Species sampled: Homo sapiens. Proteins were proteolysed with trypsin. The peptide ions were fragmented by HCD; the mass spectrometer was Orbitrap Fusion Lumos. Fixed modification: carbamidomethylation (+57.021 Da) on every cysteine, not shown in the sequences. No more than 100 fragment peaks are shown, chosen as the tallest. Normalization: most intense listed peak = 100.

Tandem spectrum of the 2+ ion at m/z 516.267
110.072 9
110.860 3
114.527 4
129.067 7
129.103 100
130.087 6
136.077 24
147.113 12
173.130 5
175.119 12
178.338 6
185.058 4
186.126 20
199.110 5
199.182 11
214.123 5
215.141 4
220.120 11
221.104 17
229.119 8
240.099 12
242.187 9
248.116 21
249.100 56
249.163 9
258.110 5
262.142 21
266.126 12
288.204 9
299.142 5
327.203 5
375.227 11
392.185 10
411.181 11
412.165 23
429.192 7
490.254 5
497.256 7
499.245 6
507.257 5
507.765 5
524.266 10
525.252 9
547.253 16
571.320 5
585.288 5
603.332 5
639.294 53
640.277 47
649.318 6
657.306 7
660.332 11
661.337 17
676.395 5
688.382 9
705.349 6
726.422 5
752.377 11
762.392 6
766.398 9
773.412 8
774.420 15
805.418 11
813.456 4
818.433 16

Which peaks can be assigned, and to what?
249.100 -> b2-NH3; 639.294 -> b5-H2O; 640.277 -> b5-NH3; 136.077 -> imm. Y; 412.165 -> b3-NH3; 248.116 -> b2-H2O; 262.142 -> y2; 266.126 -> b2; 375.227 -> y3; 411.181 -> b3-H2O; 752.377 -> b6-H2O; 392.185 -> int YID; 524.266 -> b4-H2O; 110.072 -> imm. H; 766.398 -> y6; 525.252 -> b4-NH3; 242.187 -> int LK; 229.119 -> int ID; 657.306 -> b5; 429.192 -> b3; 603.332 -> y5; 490.254 -> y4; 507.257 -> precursor-H2O^2+

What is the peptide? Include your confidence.
QHYIDLKD - 0.99

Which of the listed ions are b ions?
b2, b3 and b5.

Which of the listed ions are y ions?
y2, y3, y4, y5 and y6.

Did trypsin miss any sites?
1: after K7.